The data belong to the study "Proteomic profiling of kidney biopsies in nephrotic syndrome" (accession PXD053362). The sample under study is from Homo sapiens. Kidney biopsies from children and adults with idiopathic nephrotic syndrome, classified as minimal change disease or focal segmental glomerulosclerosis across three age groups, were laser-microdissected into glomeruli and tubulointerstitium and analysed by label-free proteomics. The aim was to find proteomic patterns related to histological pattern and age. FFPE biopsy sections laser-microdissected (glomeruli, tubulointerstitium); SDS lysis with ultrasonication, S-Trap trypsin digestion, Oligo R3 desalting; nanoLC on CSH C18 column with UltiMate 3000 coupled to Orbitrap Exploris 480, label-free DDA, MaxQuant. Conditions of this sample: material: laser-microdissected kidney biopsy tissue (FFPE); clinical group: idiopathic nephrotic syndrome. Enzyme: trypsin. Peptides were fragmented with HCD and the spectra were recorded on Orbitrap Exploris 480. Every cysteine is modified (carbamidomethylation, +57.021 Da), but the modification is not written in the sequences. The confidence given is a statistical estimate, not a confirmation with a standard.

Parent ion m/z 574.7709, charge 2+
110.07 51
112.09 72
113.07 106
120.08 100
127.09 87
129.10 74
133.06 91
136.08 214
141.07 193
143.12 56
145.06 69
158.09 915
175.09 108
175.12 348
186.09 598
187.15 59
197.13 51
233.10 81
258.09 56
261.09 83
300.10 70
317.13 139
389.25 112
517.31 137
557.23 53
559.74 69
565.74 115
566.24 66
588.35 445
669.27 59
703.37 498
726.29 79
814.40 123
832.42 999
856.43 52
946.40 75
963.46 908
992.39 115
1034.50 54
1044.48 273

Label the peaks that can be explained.
immonium R-NH3: 112.09
a2: 158.09
y1: 175.12
b2: 186.09
internal ME-CO: 233.10
internal ME: 261.09
b3-NH3: 300.10
b3: 317.13
y3: 389.25
y4: 517.31
y5: 588.35
y6: 703.37
y7-H2O: 814.40
y7: 832.42
y8: 963.46
y9: 1034.50

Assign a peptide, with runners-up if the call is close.
#1 NAMEDAQTLR, 0.99

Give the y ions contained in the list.
y1, y3, y4, y5, y6, y7, y8 and y9.